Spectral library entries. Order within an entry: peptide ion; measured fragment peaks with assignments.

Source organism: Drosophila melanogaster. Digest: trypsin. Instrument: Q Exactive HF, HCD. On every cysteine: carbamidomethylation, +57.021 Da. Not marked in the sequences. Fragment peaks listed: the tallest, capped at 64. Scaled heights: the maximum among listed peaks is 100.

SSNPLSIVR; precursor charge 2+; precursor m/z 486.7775
#1 ion 70.029: 6
#2 ion 70.066: 30 (immonium P)
#3 ion 72.081: 10 (immonium V)
#4 ion 84.045: 10
#5 ion 84.081: 11
#6 ion 86.097: 100 (immonium L/I)
#7 ion 87.056: 56 (immonium N)
#8 ion 101.071: 7
#9 ion 102.056: 6
#10 ion 110.072: 5
#11 ion 120.081: 13
#12 ion 127.087: 10
#13 ion 129.066: 12
#14 ion 129.103: 19
#15 ion 130.087: 4
#16 ion 136.076: 6
#17 ion 147.076: 11 (a2)
#18 ion 147.113: 12
#19 ion 155.082: 6
#20 ion 159.076: 7
#21 ion 169.134: 6
#22 ion 175.071: 7 (b2)
#23 ion 175.119: 12 (y1)
#24 ion 183.149: 8
#25 ion 196.145: 16
#26 ion 197.090: 10
#27 ion 197.129: 19
#28 ion 199.181: 9
#29 ion 201.123: 6
#30 ion 214.155: 15
#31 ion 215.139: 7
#32 ion 219.039: 10
#33 ion 219.066: 18
#34 ion 224.139: 7
#35 ion 225.123: 3
#36 ion 226.119: 6
#37 ion 233.131: 3
#38 ion 242.151: 12
#39 ion 243.109: 3
#40 ion 244.166: 24
#41 ion 261.125: 3
#42 ion 261.156: 11
#43 ion 274.189: 9 (y2)
#44 ion 310.174: 20
#45 ion 337.223: 5
#46 ion 342.723: 21 (y6++)
#47 ion 372.192: 5
#48 ion 382.720: 8
#49 ion 387.272: 3 (y3)
#50 ion 390.166: 6
#51 ion 457.317: 3
#52 ion 474.303: 26 (y4)
#53 ion 476.803: 9
#54 ion 502.298: 11
#55 ion 503.303: 14
#56 ion 504.244: 3
#57 ion 587.390: 13 (y5)
#58 ion 616.383: 7
#59 ion 635.334: 9
#60 ion 674.349: 8
#61 ion 684.441: 72 (y6)
#62 ion 729.471: 11
#63 ion 732.360: 6
#64 ion 798.487: 7 (y7)
Reliability: 99%

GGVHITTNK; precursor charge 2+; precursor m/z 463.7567
#1 ion 64.477: 4
#2 ion 64.486: 4
#3 ion 64.564: 4
#4 ion 64.598: 3
#5 ion 70.066: 14
#6 ion 72.082: 51 (immonium V)
#7 ion 73.048: 10
#8 ion 74.061: 4 (immonium T)
#9 ion 84.082: 52 (immonium K-NH3)
#10 ion 86.097: 26 (immonium L/I)
#11 ion 87.056: 9 (a2)
#12 ion 102.056: 3
#13 ion 110.072: 96 (immonium H)
#14 ion 110.080: 4
#15 ion 120.081: 66
#16 ion 120.091: 4
#17 ion 126.202: 4
#18 ion 129.103: 100 (y1-H2O)
#19 ion 130.087: 36 (y1-NH3)
#20 ion 147.113: 61 (y1)
#21 ion 149.045: 4
#22 ion 183.112: 5
#23 ion 191.118: 54
#24 ion 200.140: 34
#25 ion 204.136: 4
#26 ion 219.115: 4
#27 ion 219.772: 22
#28 ion 219.799: 15
#29 ion 223.063: 3
#30 ion 223.156: 11
#31 ion 226.119: 21
#32 ion 226.156: 5
#33 ion 234.146: 4
#34 ion 244.133: 4
#35 ion 244.166: 49
#36 ion 246.183: 18
#37 ion 251.151: 15
#38 ion 253.094: 12
#39 ion 261.156: 11 (y2)
#40 ion 263.104: 4
#41 ion 323.184: 20 (a4)
#42 ion 342.020: 8
#43 ion 348.688: 4 (y6-NH3++)
#44 ion 350.671: 20
#45 ion 351.177: 38 (b4)
#46 ion 357.202: 39 (y6++)
#47 ion 359.030: 14
#48 ion 360.029: 30
#49 ion 361.024: 17
#50 ion 362.204: 10 (y3)
#51 ion 363.140: 5
#52 ion 381.156: 5
#53 ion 430.092: 14
#54 ion 431.087: 4
#55 ion 436.267: 13
#56 ion 474.246: 4
#57 ion 565.309: 4 (b6)
#58 ion 576.338: 17 (y5)
#59 ion 591.314: 9
#60 ion 603.289: 4
#61 ion 680.306: 12
#62 ion 700.336: 23
#63 ion 706.333: 17
#64 ion 713.386: 4
Reliability: 98%

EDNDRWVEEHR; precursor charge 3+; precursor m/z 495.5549
#1 ion 110.072: 54 (immonium H)
#2 ion 119.656: 4
#3 ion 120.081: 17
#4 ion 126.145: 5
#5 ion 126.204: 5
#6 ion 129.067: 6
#7 ion 129.102: 19
#8 ion 130.065: 20
#9 ion 130.087: 7
#10 ion 136.076: 16
#11 ion 147.113: 21
#12 ion 155.081: 6
#13 ion 157.134: 5
#14 ion 159.092: 25 (immonium W)
#15 ion 173.129: 4
#16 ion 175.119: 52 (y1)
#17 ion 181.061: 20
#18 ion 182.093: 8
#19 ion 187.144: 16
#20 ion 197.129: 5
#21 ion 199.072: 15
#22 ion 201.088: 6
#23 ion 201.124: 8
#24 ion 215.140: 13
#25 ion 217.082: 9 (a2)
#26 ion 218.500: 7
#27 ion 218.525: 100
#28 ion 227.066: 18 (b2-H2O)
#29 ion 245.077: 6 (b2)
#30 ion 251.147: 5
#31 ion 256.095: 4
#32 ion 285.134: 15
#33 ion 296.087: 16
#34 ion 312.180: 25 (y2)
#35 ion 314.098: 22
#36 ion 339.129: 14
#37 ion 353.182: 21
#38 ion 357.138: 7
#39 ion 367.125: 15
#40 ion 375.199: 57
#41 ion 382.173: 5
#42 ion 385.136: 31
#43 ion 385.662: 7
#44 ion 386.133: 5
#45 ion 430.326: 14
#46 ion 431.188: 7
#47 ion 439.703: 5
#48 ion 441.220: 7 (y3)
#49 ion 474.268: 75
#50 ion 497.198: 26
#51 ion 570.261: 31 (y4)
#52 ion 587.355: 58
#53 ion 588.351: 17
#54 ion 596.254: 6
#55 ion 612.242: 11 (b5-H2O)
#56 ion 620.796: 6 (y9++)
#57 ion 658.386: 14
#58 ion 669.336: 6 (y5)
#59 ion 678.301: 5 (y10++)
#60 ion 705.324: 4
#61 ion 745.424: 25
#62 ion 749.354: 5
#63 ion 776.389: 7
#64 ion 798.311: 5 (b6-H2O)
Reliability: 99%

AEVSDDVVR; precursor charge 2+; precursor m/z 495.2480
#1 ion 70.066: 14
#2 ion 72.081: 52 (immonium V)
#3 ion 84.045: 11 (immonium E-H2O)
#4 ion 84.081: 12
#5 ion 86.097: 42
#6 ion 89.071: 10
#7 ion 101.071: 6
#8 ion 102.055: 36 (immonium E)
#9 ion 110.071: 11
#10 ion 120.081: 15
#11 ion 129.067: 13
#12 ion 129.103: 13
#13 ion 130.086: 9
#14 ion 136.076: 94
#15 ion 136.087: 3
#16 ion 147.113: 20
#17 ion 155.082: 26
#18 ion 159.113: 3 (internal VS-CO)
#19 ion 173.092: 79 (a2)
#20 ion 175.119: 23 (y1)
#21 ion 183.076: 12 (b2-H2O)
#22 ion 187.072: 3
#23 ion 187.107: 8 (internal VS)
#24 ion 197.128: 6
#25 ion 199.180: 3
#26 ion 200.103: 17
#27 ion 201.087: 100 (b2)
#28 ion 201.123: 8
#29 ion 215.139: 3
#30 ion 220.045: 24
#31 ion 243.134: 3
#32 ion 249.159: 38
#33 ion 257.161: 6 (y2-NH3)
#34 ion 258.109: 11
#35 ion 262.140: 8
#36 ion 266.161: 3
#37 ion 274.185: 3 (y2)
#38 ion 277.154: 9
#39 ion 284.170: 9
#40 ion 299.138: 11
#41 ion 300.153: 7 (b3)
#42 ion 347.229: 6
#43 ion 373.171: 3
#44 ion 373.256: 17 (y3)
#45 ion 391.181: 3
#46 ion 417.163: 4 (internal VSDD)
#47 ion 487.262: 3
#48 ion 488.285: 25 (y4)
#49 ion 506.209: 11
#50 ion 537.274: 3
#51 ion 598.292: 8
#52 ion 603.310: 19 (y5)
#53 ion 619.293: 9
#54 ion 663.324: 21
#55 ion 677.383: 8
#56 ion 690.342: 77 (y6)
#57 ion 711.378: 23
#58 ion 717.416: 3
#59 ion 732.377: 8
#60 ion 771.395: 3 (y7-H2O)
#61 ion 788.451: 8
#62 ion 789.411: 60 (y7)
#63 ion 826.385: 3
#64 ion 918.449: 3 (y8)
Reliability: 99%